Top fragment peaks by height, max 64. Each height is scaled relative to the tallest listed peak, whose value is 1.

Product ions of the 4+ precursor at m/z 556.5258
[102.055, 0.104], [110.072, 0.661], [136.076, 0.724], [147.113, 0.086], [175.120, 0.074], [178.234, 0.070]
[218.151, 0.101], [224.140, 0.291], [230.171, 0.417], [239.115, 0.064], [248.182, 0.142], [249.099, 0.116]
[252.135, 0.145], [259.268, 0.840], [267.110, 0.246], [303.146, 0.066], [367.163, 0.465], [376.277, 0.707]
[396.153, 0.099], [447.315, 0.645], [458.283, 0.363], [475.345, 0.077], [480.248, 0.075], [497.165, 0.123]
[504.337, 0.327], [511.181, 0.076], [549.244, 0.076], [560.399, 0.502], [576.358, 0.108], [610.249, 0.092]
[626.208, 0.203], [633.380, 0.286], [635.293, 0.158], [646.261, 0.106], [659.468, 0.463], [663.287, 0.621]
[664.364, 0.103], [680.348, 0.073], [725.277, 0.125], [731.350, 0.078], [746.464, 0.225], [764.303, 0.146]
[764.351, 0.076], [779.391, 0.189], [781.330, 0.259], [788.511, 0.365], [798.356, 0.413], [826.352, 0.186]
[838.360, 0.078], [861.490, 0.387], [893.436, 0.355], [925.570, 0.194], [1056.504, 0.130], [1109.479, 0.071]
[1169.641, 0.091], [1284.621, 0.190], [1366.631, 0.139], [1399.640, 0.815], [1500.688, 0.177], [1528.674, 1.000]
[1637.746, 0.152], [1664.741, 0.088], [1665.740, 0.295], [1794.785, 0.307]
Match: YRDNNYLDDEHEVIAK(tmt)
How sure: near certain, 99%
Modified residues: a TMT 6/10/11-plex tag on K16
Elemental formula: C94[13C]4H148N25[15N]O33
Calculated monoisotopic mass: 2222.0807 Da
Organism: Bacillus subtilis
Observed mass: 2222.074 Da
Stretches of unproven order: Y1-N4, L7-D8, D9-E10
Matched peaks: imm Y = 136.076, y1+ = 376.277, imm H = 110.072, y2+ = 447.315, b5+ = 663.287, y3+ = 560.399, y4+ = 659.468, tag ion = 230.171, a6+ = 798.356, y5+ = 788.511, y6+ = 925.570, b6+ = 826.352, a5+ = 635.293, int(DDEH) = 497.165, b5-NH3+ = 646.261, imm E = 102.055, int(EHE) = 396.153, y8+ = 1169.641, int(DEHE) = 511.181, b4+ = 549.244, b2-NH3+ = 303.146

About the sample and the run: The sample originates from Bacillus subtilis PY79. Recorded for this sample: strain: PY79; material: mature spores; extract: high pH reversed-phase peptide fraction; fraction: 1. The peptides come from proteins digested with trypsin. Mass spectrometer used: Orbitrap Fusion.